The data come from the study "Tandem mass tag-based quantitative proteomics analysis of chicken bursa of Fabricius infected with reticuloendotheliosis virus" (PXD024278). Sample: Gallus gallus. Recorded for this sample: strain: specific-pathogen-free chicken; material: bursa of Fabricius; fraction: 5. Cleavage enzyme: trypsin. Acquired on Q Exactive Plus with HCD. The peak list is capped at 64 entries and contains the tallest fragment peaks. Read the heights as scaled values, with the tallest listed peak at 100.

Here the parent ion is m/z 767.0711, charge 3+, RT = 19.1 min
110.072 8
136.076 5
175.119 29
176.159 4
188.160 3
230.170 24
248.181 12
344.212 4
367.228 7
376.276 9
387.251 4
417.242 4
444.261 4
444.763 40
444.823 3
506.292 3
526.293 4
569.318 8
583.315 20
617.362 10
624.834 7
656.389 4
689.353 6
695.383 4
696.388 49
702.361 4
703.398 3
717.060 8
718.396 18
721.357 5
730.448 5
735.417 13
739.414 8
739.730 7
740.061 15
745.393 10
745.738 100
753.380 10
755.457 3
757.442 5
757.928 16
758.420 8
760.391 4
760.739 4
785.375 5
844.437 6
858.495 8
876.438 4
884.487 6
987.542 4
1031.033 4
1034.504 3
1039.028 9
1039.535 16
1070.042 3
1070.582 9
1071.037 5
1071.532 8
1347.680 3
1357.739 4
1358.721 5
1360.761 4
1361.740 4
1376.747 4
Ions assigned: [(175.119, "y1 +R"), (417.242, "y3 +IE"), (617.362, "y5 +SI"), (730.448, "y6 +I"), (858.495, "y7 +Q"), (987.542, "y8 +E"), (387.251, "b3²⁺ +[TMT6plex]-K[TMT6plex]GE"), (444.763, "b4²⁺ +D"), (526.293, "b5²⁺ +Y"), (583.315, "b6²⁺ +N"), (721.357, "b8²⁺ +M[Oxidation]E"), (785.375, "b9²⁺ +Q"), (1070.582, "y9-CH4SO"), (1347.680, "y11-CH4SO"), (876.438, "b11-H2O²⁺"), (745.738, "parent-CH4SO³⁺"), (136.076, "imm(Y)"), (230.170, "whole tag")]
Proposed sequence: [TMT6plex]-K[TMT6plex]GEDYNM[Oxidation]EQISIIER (99%)
Formula: C93[13C]8H165N23[15N]2O33S | Monoisotopic mass: 2298.1931 Da | Cleavages seen: 10 of 14 | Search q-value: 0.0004 | Neutral mass: 2298.191 Da | Order taken from the database: K1-E3, S11-I12, I13-E14